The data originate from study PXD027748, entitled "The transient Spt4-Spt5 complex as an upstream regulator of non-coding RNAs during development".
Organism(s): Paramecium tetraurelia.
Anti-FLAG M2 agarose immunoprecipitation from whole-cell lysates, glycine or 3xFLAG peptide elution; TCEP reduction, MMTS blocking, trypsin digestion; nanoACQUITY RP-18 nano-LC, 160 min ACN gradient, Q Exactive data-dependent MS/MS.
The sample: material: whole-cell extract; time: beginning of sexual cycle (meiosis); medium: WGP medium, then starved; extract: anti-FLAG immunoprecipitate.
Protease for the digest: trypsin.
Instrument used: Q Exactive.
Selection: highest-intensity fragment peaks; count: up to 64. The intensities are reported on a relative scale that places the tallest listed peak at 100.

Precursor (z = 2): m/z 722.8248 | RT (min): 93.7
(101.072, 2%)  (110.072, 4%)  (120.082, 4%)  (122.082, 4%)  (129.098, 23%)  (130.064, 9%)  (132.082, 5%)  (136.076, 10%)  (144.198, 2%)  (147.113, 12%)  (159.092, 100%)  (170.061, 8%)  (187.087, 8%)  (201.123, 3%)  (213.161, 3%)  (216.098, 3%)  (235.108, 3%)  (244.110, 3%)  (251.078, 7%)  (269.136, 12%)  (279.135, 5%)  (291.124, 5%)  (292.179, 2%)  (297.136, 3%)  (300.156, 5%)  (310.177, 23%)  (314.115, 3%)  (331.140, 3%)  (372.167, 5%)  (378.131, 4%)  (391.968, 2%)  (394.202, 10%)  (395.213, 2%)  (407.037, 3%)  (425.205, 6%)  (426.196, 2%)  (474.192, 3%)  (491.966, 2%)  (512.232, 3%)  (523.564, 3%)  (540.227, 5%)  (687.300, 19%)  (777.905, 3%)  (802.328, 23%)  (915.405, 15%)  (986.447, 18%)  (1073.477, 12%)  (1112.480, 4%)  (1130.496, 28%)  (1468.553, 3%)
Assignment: GAWGSAIDFDDYK
Estimated confidence: very high, 99%
Mods: none | Precursor error: +3.0 ppm | Intensity explained: 69% | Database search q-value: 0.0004 | Observed mass: 1443.635 Da | Residues whose order the peaks leave open: G1-W3
Interpreted peaks: 147.113 is y(1); 310.177 is y(2); 425.205 is y(3); 540.227 is y(4); 687.300 is y(5); 802.328 is y(6); 915.405 is y(7); 986.447 is y(8); 1073.477 is y(9); 1130.496 is y(10); 372.167 is b(4); 1112.480 is y(10)-H2O; 297.136 is b(3)-H2O; 512.232 is b(6)-H2O; 101.072 is a(2); 216.098 is internal GSA; 244.110 is internal WG; 300.156 is internal AID; 331.140 is internal WGS; 378.131 is internal DFD; 120.082 is Imm-F; 136.076 is Imm-Y; 159.092 is Imm-W